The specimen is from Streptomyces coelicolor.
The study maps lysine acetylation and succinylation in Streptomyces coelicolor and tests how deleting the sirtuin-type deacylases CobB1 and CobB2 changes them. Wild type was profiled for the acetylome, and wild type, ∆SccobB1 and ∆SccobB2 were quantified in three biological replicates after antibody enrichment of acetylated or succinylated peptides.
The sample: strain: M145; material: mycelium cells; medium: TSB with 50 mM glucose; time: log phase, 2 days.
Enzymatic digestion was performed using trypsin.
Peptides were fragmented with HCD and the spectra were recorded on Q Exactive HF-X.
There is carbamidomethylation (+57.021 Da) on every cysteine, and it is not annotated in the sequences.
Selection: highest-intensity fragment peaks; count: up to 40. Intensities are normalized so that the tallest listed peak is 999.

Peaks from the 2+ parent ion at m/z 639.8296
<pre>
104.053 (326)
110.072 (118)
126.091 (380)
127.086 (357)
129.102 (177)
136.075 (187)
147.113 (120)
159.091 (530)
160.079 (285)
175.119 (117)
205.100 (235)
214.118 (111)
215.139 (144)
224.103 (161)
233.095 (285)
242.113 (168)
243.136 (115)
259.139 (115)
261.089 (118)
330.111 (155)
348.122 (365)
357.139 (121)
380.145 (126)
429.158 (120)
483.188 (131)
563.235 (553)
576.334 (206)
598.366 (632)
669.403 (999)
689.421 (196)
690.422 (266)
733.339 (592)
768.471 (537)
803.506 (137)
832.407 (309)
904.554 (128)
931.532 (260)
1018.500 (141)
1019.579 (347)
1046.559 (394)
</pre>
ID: MTDYVAPK(+42.01)GVR [99%]
Chemical formula: C56H91N15O17S; Calculated mass: 1277.6438 Da; Precursor mass error: +0.7 ppm; Share of listed intensity explained: 46%; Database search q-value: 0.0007; From protein: 2,3,4,5-tetrahydropyridine-2,6-dicarboxylate N-succinyltransferase (dapD, Q9X9V6); Protein positions: 162-172; Organism: Streptomyces coelicolor
Peak labels: immonium M = 104.053, immonium K(ac)-NH3 = 126.091, immonium Y = 136.075, y1 = 175.119, a2 = 205.100, b2 = 233.095, b3-H2O = 330.111, b3 = 348.122, internal-TDY = 380.145, y5 = 598.366, y6 = 669.403, y7 = 768.471, y8 = 931.532, y9 = 1046.559